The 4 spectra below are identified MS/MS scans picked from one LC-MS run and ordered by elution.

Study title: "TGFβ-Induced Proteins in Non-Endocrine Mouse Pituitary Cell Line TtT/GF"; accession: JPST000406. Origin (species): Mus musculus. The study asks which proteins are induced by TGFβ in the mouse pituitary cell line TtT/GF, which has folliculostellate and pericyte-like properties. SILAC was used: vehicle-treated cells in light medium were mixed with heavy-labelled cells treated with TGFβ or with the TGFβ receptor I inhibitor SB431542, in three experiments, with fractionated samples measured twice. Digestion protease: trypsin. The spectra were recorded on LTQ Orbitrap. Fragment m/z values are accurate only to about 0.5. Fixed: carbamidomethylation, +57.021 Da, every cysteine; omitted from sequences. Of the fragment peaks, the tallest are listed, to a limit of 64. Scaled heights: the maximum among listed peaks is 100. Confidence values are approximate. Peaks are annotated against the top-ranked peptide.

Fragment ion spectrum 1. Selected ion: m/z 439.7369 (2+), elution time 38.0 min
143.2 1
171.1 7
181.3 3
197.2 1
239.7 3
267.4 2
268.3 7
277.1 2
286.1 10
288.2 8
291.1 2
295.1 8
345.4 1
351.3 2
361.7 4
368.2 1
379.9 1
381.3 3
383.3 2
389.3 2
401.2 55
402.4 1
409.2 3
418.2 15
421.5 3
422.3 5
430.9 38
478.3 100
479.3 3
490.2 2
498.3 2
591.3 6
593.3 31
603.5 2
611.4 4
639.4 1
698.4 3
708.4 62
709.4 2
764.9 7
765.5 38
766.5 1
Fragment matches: y3 = 381.3; y4 = 478.3; y4++ = 239.7; y5 = 593.3; y6 = 708.4; y7 = 765.5; b2 = 171.1; b3 = 286.1; b4 = 401.2; b5 = 498.3; b6 = 611.4; b7 = 698.4; y5-H2O++ = 288.2; a2 = 143.2; p-H2O++ = 430.9; b4 M+1 = 402.4; y4 M+1 = 479.3; y6 M+1 = 709.4; y7 M+1 = 766.5
Candidate: LGDDPLSR(+6)
Confidence: 0.99

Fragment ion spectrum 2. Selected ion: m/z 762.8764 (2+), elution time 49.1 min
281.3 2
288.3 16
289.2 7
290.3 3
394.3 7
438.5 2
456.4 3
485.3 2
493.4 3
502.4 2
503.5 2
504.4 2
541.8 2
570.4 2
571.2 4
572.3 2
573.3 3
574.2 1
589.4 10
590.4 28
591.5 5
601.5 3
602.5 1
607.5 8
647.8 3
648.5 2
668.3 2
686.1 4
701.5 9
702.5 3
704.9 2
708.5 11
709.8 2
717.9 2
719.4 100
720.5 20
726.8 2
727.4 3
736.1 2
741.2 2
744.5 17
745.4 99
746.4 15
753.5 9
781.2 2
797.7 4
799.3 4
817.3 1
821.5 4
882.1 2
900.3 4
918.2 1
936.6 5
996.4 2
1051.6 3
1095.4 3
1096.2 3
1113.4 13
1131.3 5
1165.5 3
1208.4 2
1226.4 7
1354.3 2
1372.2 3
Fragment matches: y2 = 281.3; y3 = 394.3; y4 = 493.4; y5 = 607.5; y6 = 708.5; y7 = 821.5; y8 = 936.6; y9 = 1051.6; b7 = 817.3; y5-NH3 = 590.4; b5-H2O = 571.2; b7-H2O = 799.3; b10-H2O = 1113.4; y5-H2O or b5 = 589.4; y5-NH3 M+1 = 591.5
Candidate: ETENDDLTNVIQK(+6)
Confidence: 0.99

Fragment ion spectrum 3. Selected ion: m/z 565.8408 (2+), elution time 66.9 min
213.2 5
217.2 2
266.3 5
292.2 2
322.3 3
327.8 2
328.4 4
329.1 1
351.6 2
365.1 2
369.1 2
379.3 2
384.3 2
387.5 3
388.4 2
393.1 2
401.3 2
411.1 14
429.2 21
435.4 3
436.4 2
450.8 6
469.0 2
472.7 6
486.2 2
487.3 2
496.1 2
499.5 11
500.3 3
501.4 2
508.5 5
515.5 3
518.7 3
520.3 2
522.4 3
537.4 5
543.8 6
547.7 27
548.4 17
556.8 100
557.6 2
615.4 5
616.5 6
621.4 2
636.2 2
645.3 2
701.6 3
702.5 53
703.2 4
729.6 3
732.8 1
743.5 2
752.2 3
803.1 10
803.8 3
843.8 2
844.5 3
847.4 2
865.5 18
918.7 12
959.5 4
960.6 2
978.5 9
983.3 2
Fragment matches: y2 = 266.3; y3 = 379.3; y6 = 702.5; y8 = 918.7; b2 = 213.2; b3 = 328.4; b4 = 429.2; b8 = 865.5; b9 = 978.5; y9-H2O++ = 499.5; b4-H2O = 411.1; b6-H2O = 621.4; p-H2O++ = 556.8
Candidate: DPDTPILIIK(+6)
Confidence: 0.99

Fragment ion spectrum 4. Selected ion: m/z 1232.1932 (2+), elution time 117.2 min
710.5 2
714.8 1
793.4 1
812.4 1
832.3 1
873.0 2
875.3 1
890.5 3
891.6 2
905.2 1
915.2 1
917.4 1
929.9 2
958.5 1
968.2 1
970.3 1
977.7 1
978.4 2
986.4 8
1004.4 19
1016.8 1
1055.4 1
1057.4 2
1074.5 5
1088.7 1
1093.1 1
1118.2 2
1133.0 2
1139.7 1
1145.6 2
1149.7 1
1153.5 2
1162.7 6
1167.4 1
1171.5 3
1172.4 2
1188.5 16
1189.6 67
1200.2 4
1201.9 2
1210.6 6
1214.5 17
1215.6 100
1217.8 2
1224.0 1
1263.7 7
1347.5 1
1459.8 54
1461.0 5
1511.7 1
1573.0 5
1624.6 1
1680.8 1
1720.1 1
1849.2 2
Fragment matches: y10 = 1162.7; y11 = 1263.7; y13 = 1459.8; y14 = 1573.0; b9 = 1004.4; b9-H2O = 986.4
Candidate: AELATEEFLPVTPILEGFVILR(+6)
Confidence: 0.90